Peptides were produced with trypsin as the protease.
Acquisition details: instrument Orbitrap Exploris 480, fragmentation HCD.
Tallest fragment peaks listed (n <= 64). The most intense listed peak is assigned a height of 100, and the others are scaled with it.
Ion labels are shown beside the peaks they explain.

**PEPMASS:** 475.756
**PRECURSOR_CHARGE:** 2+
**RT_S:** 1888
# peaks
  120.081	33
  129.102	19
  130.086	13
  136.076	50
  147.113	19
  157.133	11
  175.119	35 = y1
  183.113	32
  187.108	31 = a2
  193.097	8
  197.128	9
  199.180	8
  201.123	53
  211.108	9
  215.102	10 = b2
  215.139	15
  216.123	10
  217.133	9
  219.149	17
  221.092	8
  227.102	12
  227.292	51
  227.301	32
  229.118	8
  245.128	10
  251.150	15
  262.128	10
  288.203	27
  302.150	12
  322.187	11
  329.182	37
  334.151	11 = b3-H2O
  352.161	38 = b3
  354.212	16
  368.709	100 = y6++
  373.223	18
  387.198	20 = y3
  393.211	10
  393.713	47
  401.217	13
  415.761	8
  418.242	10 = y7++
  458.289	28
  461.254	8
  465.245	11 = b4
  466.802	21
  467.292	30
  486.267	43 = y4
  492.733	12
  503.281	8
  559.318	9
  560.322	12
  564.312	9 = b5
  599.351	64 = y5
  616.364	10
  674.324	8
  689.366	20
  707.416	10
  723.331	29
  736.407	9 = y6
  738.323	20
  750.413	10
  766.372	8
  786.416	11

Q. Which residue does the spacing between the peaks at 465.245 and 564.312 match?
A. The difference is 99.067, which corresponds to valine (V), residue mass 99.068.

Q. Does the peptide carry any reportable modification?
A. No modification to report.

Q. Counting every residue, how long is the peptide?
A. 8 amino acid residues.

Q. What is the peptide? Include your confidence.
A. DVHLVPDR (secure)

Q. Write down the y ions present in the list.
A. y1, y3, y4, y5, y6 and y7.

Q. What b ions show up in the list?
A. b2, b3, b4 and b5.

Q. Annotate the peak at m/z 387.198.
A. The ion y3 accounts for m/z 387.198: the last 3 residues (PDR), charge 1+.

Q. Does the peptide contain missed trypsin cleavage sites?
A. No missed sites.